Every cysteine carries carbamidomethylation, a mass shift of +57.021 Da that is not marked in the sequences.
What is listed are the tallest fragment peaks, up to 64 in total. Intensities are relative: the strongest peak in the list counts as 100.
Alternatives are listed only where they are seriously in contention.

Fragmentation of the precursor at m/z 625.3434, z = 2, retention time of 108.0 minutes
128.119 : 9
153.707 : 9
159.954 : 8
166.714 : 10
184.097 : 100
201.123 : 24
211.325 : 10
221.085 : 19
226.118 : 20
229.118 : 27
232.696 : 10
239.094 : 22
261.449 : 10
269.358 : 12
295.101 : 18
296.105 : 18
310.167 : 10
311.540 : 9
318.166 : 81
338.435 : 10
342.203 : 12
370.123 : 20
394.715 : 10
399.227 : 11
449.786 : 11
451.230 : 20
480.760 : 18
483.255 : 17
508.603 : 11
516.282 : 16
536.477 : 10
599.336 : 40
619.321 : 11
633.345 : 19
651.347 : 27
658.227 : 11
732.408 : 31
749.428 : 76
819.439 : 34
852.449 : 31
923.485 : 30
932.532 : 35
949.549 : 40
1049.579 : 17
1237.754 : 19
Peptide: SLPQGPAPAIK(+100.02)A [tentative, 40%]
Precursor neutral mass: 1248.672 Da
Labelled peaks:
318.166,y2+
599.336,y5+
932.532,b10+
819.439,b9+
651.347,b7+
201.123,b2+
451.230,int PQGPA
226.118,int GPA
633.345,b7-H2O+
483.255,b5+
1049.579,y10+

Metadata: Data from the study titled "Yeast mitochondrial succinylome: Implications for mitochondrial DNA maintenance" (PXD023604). Origin (species): Saccharomyces cerevisiae. Sample details: material: mitochondria (mitoplasts); genotype: wild type; extract: anti-succinyllysine enrichment. Proteolysis: trypsin. The spectra come from LTQ Orbitrap Elite, and fragmentation was by HCD.